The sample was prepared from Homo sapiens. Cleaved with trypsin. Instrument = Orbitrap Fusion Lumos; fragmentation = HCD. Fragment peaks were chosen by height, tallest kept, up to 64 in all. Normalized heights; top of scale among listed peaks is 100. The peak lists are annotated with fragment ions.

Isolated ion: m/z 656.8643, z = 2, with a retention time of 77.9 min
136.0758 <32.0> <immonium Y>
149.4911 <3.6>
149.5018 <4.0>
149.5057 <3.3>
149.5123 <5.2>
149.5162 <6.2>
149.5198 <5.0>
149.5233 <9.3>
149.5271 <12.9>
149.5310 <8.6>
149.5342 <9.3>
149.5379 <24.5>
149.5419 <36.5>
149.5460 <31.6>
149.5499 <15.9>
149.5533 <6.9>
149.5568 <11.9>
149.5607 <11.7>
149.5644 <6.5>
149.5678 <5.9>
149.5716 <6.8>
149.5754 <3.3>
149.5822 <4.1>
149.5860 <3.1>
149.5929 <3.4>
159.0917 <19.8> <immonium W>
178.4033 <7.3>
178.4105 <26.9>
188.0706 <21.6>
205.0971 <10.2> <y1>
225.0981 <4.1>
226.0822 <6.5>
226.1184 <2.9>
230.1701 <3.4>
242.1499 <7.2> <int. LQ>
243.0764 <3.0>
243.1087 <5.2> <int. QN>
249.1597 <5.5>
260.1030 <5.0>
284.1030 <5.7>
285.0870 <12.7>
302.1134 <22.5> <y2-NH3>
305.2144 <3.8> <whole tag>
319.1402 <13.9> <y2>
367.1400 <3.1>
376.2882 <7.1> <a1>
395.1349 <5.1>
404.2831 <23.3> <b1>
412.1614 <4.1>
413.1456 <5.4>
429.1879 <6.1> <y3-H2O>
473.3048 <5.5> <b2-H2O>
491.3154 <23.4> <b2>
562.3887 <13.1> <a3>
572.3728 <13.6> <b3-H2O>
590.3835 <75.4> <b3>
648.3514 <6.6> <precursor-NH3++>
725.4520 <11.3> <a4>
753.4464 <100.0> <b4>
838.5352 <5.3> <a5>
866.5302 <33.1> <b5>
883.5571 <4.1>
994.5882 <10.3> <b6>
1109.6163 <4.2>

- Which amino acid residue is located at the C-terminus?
  Tryptophan, i.e. W.

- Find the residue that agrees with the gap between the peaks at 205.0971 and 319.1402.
  That is a gap of 114.0431, so it matches asparagine (N) (residue mass 114.0429).

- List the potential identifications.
  #1 [+304.2071]-VSVYLQNW, probability 99%

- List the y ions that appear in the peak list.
  y1 and y2.

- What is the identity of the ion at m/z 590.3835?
  Ion: b3. m/z: 590.3835. Corresponds to the first 3 residues (VSV), charge 1+.

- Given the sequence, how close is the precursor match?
  The theoretical value, m/z 656.8647, yields a relative error of -0.6 ppm.

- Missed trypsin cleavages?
  No.